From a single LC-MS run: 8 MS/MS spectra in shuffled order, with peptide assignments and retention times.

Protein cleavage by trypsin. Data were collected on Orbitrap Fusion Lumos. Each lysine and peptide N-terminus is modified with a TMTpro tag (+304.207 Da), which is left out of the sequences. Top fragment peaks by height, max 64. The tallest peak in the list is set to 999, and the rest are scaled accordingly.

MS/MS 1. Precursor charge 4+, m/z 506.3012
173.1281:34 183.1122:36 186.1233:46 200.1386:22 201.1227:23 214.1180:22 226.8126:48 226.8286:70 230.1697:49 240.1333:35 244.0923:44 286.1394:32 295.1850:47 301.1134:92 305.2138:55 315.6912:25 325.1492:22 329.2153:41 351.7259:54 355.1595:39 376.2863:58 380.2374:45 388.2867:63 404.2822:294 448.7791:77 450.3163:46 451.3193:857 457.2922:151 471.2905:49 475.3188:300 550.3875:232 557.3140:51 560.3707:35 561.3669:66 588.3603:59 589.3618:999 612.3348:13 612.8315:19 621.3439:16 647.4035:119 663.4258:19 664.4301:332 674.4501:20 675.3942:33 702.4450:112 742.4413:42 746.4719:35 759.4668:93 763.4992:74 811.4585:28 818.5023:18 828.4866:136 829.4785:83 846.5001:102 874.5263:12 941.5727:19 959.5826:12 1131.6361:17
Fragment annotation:
mz,ion
451.3193,y1+ +K
550.3875,y2+ +V
664.4301,y3+ +N
763.4992,y4+ +V
404.2822,b1+ +V
475.3188,b2+ +A
589.3618,b3+ +N
702.4450,b4+ +L
759.4668,b5+ +G
846.5001,b6+ +S
959.5826,b7+ +L
1131.6361,b9+ +GD
647.4035,y3-NH3+
746.4719,y4-NH3+
874.5263,y5-NH3+
742.4413,b5-NH3+
828.4866,b6-H2O+
829.4785,b6-NH3+
941.5727,b7-H2O+
376.2863,a1+
561.3669,a3+
674.4501,a4+
818.5023,a6+
173.1281,internal SL-CO
183.1122,internal SL-H2O
186.1233,internal VN-CO
201.1227,internal SL
214.1180,internal VN
244.0923,internal DQ
286.1394,internal LGD
301.1134,internal GDQ
305.2138,tag ion
Ranked matches:
1) VANLGSLGDQVNVK: almost certain
Eluted at 70.9 min

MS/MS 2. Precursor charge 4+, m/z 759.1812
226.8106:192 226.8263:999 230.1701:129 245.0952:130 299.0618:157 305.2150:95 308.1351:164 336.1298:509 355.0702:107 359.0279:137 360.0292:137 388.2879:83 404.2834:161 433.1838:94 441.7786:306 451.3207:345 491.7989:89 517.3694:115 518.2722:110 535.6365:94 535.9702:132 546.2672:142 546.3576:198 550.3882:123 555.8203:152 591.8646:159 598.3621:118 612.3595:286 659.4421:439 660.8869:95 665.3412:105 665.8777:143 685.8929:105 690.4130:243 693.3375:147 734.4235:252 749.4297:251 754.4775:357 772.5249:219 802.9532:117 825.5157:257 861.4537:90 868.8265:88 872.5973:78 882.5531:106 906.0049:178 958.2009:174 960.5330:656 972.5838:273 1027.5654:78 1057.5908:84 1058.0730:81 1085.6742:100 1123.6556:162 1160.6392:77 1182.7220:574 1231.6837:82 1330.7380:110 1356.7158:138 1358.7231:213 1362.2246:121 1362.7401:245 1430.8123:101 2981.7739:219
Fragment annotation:
mz,ion
226.8263,y3+++ +AKR
882.5531,y5+ +FG
441.7786,y5++
1160.6392,y7+ +YD
1231.6837,y8+ +A
1330.7380,y9+ +V
665.8777,y9++
906.0049,y13++
555.8203,b4++
612.3595,b5++ +L
660.8869,b6++ +P
734.4235,b7++ +F
802.9532,b8++ +H
535.6365,b8+++
305.2150,tag ion
535.9702,b8+++ iso1
Ranked matches:
1) KEDELPFHVVAYDFGAKR: almost certain
Eluted at 75.6 min

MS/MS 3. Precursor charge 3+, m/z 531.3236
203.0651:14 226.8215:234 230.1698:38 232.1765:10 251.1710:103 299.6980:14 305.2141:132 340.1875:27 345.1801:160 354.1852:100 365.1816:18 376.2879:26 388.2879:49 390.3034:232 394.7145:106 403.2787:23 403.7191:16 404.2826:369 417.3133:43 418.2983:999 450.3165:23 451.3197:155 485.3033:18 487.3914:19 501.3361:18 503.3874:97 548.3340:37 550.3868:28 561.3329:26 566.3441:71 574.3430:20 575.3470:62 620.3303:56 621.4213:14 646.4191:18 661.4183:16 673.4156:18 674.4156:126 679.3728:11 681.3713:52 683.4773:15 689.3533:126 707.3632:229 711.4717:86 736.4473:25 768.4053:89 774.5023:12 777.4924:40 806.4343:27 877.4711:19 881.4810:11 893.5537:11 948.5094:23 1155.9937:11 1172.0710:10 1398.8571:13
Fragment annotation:
mz,ion
451.3197,y1+ +K
566.3441,y2+ +D
681.3713,y3+ +D
768.4053,y4+ +S
881.4810,y5+ +L
404.2826,b1+ +V
501.3361,b2+ +P
711.4717,b4+ +PL
548.3340,y2-H2O+
376.2879,a1+
683.4773,a4+
305.2141,tag ion
Ranked matches:
1) VPPLLSDDK: almost certain
Probably co-isolated: GVNVLADAVK/3 at m/z 532.00, with y2+ 550.3868, b3+ 575.3470, y3+ 621.4213, b4+ 674.4156, y4+ 736.4473
Eluted at 72.3 min

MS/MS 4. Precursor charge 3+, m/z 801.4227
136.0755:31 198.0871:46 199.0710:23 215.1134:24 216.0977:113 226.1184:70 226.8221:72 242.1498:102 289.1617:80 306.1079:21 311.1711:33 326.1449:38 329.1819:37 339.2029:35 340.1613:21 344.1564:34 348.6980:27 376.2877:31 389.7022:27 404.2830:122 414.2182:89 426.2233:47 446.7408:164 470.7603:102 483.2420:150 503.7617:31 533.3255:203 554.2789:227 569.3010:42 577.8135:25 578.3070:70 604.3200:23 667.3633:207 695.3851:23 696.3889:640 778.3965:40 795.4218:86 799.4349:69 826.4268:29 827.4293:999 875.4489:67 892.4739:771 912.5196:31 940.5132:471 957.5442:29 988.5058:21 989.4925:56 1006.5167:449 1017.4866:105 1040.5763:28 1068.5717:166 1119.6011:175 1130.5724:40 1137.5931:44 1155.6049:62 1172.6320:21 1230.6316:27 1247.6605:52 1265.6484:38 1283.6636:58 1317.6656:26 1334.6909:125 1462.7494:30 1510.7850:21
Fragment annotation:
mz,ion
289.1617,y3+ +GGR
426.2233,y4+ +H
483.2420,y5+ +G
554.2789,y6+ +A
667.3633,y7+ +L
795.4218,y8+ +Q
892.4739,y9+ +P
446.7408,y9++
1006.5167,y10+ +N
503.7617,y10++
1119.6011,y11+ +I
1247.6605,y12+ +Q
1334.6909,y13+ +S
1462.7494,y14+ +Q
404.2830,b1+ +V
533.3255,b2+ +E
696.3889,b3+ +Y
827.4293,b4+ +M
940.5132,b5+ +L
1068.5717,b6+ +Q
1155.6049,b7+ +S
1283.6636,b8+ +Q
1510.7850,b10+ +IN
215.1134,y2-NH3+
778.3965,y8-NH3+
389.7022,y8-NH3++
875.4489,y9-NH3+
989.4925,y10-NH3+
1230.6316,y12-NH3+
1317.6656,y13-NH3+
1137.5931,b7-H2O+
1265.6484,b8-H2O+
376.2877,a1+
799.4349,a4+
912.5196,a5+
1040.5763,a6+
198.0871,internal QS-H2O
216.0977,internal QS
226.1184,internal PQ
242.1498,internal LQ
311.1711,internal LQS-H2O
326.1449,internal QSQ-H2O
329.1819,internal LQS
339.2029,internal PQL
340.1613,internal NPQ
344.1564,internal QSQ
604.3200,internal PQLAGH
136.0755,imm. Y
Ranked matches:
1) VEYMLQSQINPQLAGHGGR: almost certain
Eluted at 71.4 min

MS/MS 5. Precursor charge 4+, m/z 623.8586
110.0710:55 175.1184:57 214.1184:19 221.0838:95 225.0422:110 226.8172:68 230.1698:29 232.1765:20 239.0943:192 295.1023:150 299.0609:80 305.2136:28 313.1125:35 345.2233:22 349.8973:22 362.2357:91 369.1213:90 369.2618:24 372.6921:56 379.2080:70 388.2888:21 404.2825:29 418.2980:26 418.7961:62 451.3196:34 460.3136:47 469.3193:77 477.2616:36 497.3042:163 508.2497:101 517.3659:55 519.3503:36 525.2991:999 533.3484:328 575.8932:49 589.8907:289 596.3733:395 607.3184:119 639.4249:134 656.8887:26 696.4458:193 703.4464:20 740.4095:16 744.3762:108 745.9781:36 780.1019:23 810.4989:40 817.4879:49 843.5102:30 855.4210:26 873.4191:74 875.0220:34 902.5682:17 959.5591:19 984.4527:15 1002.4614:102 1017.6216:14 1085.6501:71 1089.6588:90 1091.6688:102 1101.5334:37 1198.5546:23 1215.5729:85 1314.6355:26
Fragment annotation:
mz,ion
175.1184,y1+ +R
379.2080,y3+ +GF
508.2497,y4+ +E
607.3184,y5+ +V
744.3762,y6+ +H
372.6921,y6++
873.4191,y7+ +E
1002.4614,y8+ +E
1101.5334,y9+ +V
1215.5729,y10+ +N
1314.6355,y11+ +V
369.2618,b1++ +K
418.7961,b2++ +V
469.3193,b3++ +T
533.3484,b4++ +Q
589.8907,b5++ +L
639.4249,b6++ +V
696.4458,b7++ +N
745.9781,b8++ +V
810.4989,b9++ +E
875.0220,b10++ +E
984.4527,y8-H2O+
1198.5546,y10-NH3+
460.3136,b3-H2O++
110.0710,imm. H
305.2136,tag ion
Ranked matches:
1) KVTQLVNVEEHVEGFR: almost certain
Eluted at 70.6 min

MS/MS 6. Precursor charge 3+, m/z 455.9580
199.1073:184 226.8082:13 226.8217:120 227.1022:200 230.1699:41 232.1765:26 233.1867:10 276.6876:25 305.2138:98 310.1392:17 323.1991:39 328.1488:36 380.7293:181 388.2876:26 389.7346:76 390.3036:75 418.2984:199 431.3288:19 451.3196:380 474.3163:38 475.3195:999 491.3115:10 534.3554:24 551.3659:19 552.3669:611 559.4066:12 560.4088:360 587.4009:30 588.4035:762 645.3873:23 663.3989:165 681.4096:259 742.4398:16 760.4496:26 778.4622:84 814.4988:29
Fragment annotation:
mz,ion
451.3196,y1+ +K
552.3669,y2+ +T
276.6876,y2++
681.4096,y3+ +E
778.4622,y4+ +P
389.7346,y4++
418.2984,b1+ +I
475.3195,b2+ +G
588.4035,b3+ +L
814.4988,b5+ +PE
534.3554,y2-H2O+
663.3989,y3-H2O+
760.4496,y4-H2O+
380.7293,y4-H2O++
390.3036,a1+
560.4088,a3+
199.1073,internal PE-CO
227.1022,internal PE
310.1392,internal PET-H2O
328.1488,internal PET
305.2138,tag ion
Ranked matches:
1) IGLPETK: almost certain
Eluted at 62.2 min

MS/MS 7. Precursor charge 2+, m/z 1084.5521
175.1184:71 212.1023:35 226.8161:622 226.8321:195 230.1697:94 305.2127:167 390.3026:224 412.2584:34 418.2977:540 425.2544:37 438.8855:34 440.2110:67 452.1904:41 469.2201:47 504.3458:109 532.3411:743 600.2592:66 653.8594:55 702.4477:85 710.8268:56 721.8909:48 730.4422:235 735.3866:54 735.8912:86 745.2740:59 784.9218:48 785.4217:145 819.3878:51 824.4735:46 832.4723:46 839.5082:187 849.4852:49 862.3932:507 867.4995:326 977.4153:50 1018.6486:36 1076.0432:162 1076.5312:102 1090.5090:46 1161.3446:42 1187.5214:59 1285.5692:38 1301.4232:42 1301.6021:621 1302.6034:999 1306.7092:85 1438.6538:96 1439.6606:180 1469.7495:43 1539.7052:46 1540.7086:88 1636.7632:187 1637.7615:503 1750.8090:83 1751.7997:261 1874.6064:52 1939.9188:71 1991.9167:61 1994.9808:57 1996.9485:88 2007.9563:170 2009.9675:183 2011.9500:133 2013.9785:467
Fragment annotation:
mz,ion
175.1184,y1+ +R
469.2201,y3+ +YM
600.2592,y4+ +M
862.3932,y6+ +YV
977.4153,y7+ +D
1090.5090,y8+ +I
1301.6021,y10+ +PN
1438.6538,y11+ +H
1539.7052,y12+ +T
1636.7632,y13+ +P
1750.8090,y14+ +N
418.2977,b1+ +L
532.3411,b2+ +N
730.4422,b4+ +PT
867.4995,b5+ +H
1306.7092,b9+
653.8594,b9++
1469.7495,b10+ +Y
735.3866,b10++
784.9218,b11++ +V
452.1904,y3-NH3+
1187.5214,y9-NH3+
710.8268,y11-H2O++
849.4852,b5-H2O+
390.3026,a1+
504.3458,a2+
702.4477,a4+
839.5082,a5+
1076.0432,prec-NH3++
212.1023,internal NP
440.2110,internal PNID
305.2127,tag ion
735.8912,b10++ iso1
Ranked matches:
1) LNPTHPNIDYVMYMR: almost certain
Eluted at 73.3 min

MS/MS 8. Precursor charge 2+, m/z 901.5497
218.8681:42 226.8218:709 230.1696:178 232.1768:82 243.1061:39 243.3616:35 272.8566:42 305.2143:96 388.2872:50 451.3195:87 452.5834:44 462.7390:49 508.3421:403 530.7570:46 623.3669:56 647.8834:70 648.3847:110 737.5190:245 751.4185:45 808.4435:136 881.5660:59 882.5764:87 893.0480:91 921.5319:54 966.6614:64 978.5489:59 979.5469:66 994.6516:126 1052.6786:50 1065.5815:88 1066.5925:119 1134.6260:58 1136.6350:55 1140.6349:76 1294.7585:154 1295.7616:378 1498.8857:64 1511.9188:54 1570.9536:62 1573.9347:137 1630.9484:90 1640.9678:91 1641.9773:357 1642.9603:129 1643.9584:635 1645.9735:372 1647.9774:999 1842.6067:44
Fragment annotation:
mz,ion
451.3195,y1+ +K
508.3421,y2+ +G
623.3669,y3+ +D
751.4185,y5+ +GA
808.4435,y6+ +G
921.5319,y7+ +I
978.5489,y8+ +G
1065.5815,y9+ +S
737.5190,b1+ +K
881.5660,b3+ +SG
994.6516,b4+ +I
1294.7585,b8+
647.8834,b8++
966.6614,a4+
305.2143,tag ion
648.3847,b8++ iso1
979.5469,y8+ iso1
Ranked matches:
1) KSGIGGADGK: almost certain
Eluted at 42.3 min